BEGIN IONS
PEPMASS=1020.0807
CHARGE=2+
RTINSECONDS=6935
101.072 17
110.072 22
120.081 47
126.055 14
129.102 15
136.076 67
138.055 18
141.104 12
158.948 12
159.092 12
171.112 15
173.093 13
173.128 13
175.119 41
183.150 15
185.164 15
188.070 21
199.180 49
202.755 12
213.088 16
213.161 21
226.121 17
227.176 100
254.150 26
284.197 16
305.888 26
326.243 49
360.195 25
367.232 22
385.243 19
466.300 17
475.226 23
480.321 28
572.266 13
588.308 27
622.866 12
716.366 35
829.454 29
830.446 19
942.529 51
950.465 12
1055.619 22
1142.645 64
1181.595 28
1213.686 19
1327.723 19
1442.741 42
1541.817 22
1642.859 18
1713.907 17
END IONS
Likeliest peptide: ILVATVDNASILLQIDNAR (confidence 99%)
Chemical formula: C89H155N25O29
Share of listed intensity explained: 62%
Protein: Keratin, type I cytoskeletal 17 (Krt17, Q9QWL7)
Neutral mass: 2038.147 Da
Residues whose order the peaks leave open: N17-A18
Assignments: y1 (175.119); y3 (360.195); y4 (475.226); y5 (588.308); y6 (716.366); y7 (829.454); y8 (942.529); y9 (1055.619); y10 (1142.645); y11 (1213.686); y12 (1327.723); y13 (1442.741); y14 (1541.817); y15 (1642.859); y16 (1713.907); b2 (227.176); b3 (326.243); b5-18 (480.321); a2 (199.180); int. VA (171.112); int. AT (173.093); int. LV-28 (185.164); int. LV (213.161); int. LVA (284.197); int. LVAT (385.243); imm. Q (101.072)

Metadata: Sample source (organism): Mus musculus. Recorded for this sample: material: back skin; extract: enzymatic decellularization (phospholipase A2). Peptides were produced with trypsin as the protease. Instrument | Q Exactive HF.